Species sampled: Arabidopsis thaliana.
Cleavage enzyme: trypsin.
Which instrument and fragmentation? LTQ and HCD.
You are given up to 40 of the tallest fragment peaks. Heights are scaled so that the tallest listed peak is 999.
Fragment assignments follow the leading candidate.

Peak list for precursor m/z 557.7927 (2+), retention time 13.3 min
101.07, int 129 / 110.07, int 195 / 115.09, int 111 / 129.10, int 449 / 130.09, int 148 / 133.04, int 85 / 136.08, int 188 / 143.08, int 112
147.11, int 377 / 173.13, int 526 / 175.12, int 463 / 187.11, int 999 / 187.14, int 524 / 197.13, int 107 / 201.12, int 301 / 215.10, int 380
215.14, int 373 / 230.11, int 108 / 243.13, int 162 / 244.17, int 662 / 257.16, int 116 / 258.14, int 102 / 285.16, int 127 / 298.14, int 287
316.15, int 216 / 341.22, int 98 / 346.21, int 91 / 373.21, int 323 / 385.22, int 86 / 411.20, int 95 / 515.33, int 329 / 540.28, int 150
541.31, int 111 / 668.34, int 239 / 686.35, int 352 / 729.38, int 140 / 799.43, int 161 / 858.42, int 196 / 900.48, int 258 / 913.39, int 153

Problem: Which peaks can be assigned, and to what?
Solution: {"y1 +K": 147.11, "y3 +AQ": 346.21, "y6 +EPN": 686.35, "y7 +I": 799.43, "y8 +T": 900.48, "b2 +DV": 215.10, "b3 +T": 316.15, "y1-H2O": 129.10, "y1-NH3": 130.09, "y2-H2O": 257.16, "y2-NH3": 258.14, "y6-H2O": 668.34, "b3-H2O": 298.14, "a2": 187.11, "PNAQ internal": 411.20, "imm Q": 101.07}

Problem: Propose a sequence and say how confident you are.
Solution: DVTIEPNAQK, 0.99